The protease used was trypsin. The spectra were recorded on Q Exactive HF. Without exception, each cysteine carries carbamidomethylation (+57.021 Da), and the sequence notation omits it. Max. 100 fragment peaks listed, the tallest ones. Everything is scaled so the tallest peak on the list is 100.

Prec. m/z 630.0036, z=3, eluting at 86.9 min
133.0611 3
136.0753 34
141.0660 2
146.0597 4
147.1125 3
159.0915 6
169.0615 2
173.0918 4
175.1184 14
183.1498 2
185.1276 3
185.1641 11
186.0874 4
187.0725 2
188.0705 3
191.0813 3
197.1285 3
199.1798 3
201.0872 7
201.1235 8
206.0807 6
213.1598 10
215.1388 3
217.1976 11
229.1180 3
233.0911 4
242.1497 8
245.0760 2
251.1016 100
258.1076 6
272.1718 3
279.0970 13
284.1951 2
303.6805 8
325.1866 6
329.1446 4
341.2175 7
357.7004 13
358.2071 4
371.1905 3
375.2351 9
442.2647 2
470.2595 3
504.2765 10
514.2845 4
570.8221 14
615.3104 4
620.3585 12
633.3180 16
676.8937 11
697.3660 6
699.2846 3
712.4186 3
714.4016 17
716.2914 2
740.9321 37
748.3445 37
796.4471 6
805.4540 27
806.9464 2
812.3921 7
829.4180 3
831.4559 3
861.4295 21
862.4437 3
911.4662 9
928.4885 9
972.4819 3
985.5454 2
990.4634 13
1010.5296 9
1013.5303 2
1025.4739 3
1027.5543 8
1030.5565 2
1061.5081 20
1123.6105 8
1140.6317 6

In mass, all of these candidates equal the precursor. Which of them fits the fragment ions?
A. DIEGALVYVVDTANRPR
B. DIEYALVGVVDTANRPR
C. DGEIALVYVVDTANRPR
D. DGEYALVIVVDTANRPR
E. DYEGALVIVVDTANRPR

Answer: E

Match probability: 99%
Fragment assignments:
* 175.1184 = y1+
* 272.1718 = y2+
* 714.4016 = y6+
* 357.7004 = y6++
* 829.4180 = y7+
* 928.4885 = y8+
* 1027.5543 = y9+
* 514.2845 = y9++
* 1140.6317 = y10+
* 570.8221 = y10++
* 620.3585 = y11++
* 676.8937 = y12++
* 712.4186 = y13++
* 740.9321 = y14++
* 805.4540 = y15++
* 279.0970 = b2+
* 748.3445 = b7+
* 861.4295 = b8+
* 697.3660 = y6-NH3+
* 812.3921 = y7-NH3+
* 911.4662 = y8-NH3+
* 1010.5296 = y9-NH3+
* 1123.6105 = y10-NH3+
* 796.4471 = y15-H2O++
* 251.1016 = a2+
* 173.0918 = internal TA
* 185.1276 = internal AL
* 185.1641 = internal LV-CO
* 186.0874 = internal AN
* 213.1598 = internal LV
* 242.1497 = internal GAL
* 258.1076 = internal EGA
* 284.1951 = internal ALV
* 341.2175 = internal GALV
* 371.1905 = internal EGAL
* 136.0753 = Y immonium
Likely also present: VNDWNSIAEIDEESIR, charge 3, m/z 630.63; its peaks: b3+ 329.1446, y3+ 375.2351, y4+ 504.2765, y5+ 633.3180, b6+ 716.2914, y8+ 990.4634, y9+ 1061.5081